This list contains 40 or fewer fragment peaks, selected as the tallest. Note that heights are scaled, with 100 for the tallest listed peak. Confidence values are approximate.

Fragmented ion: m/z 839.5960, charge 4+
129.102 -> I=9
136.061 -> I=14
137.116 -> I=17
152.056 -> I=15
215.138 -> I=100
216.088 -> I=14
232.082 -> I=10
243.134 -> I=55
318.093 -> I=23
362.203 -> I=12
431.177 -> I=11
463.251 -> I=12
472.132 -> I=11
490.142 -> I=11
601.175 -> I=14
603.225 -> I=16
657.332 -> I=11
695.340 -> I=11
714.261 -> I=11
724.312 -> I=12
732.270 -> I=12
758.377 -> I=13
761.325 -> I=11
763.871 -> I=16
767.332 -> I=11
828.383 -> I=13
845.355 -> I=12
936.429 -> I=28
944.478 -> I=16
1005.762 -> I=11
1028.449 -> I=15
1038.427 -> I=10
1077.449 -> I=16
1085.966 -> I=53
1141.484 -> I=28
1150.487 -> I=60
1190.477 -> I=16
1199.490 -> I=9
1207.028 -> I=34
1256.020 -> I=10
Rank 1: LEGDSDDLLEDS(ph)DSEEHSRSDSVTGHTSQK
Probability correct: 0.85
Also possible: LEGDSDDLLEDSDS(ph)EEHSRSDSVTGHTSQK [0.10]
Localization is not certain.
PTMs: phosphorylation on S12 | Molecular formula: C129H204N39O64P | Precursor mass error: -2.9 ppm | Cleavages seen: 14 of 29 | Neutral mass: 3354.355 Da | Stretches of unproven order: L1-E2, G3-D7, E10-D11, S12-D13, S14-E15, S18-D21, S22-V23, G25-H26, S28-K30
Peaks accounted for under the best match:
362.203,y3
463.251,y4
657.332,y6
758.377,y7
944.478,y9
695.340,y13²⁺
763.871,y14²⁺
828.383,y15²⁺
936.429,y17²⁺
1077.449,y19²⁺
1199.490,y21²⁺
1256.020,y22²⁺
1038.427,y28³⁺
243.134,b2
732.270,b7
845.355,b8
129.102,y1-H2O
1028.449,y19-H3PO4²⁺
1085.966,y20-H3PO4²⁺
1150.487,y21-H3PO4²⁺
1190.477,y21-H2O²⁺
1207.028,y22-H3PO4²⁺
714.261,b7-H2O
215.138,a2
318.093,int. DSD
431.177,int. SDDL

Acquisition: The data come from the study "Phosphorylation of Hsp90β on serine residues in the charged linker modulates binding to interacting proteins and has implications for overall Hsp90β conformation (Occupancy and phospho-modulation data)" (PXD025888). The sample under study is from Homo sapiens. Data acquired on Orbitrap Fusion.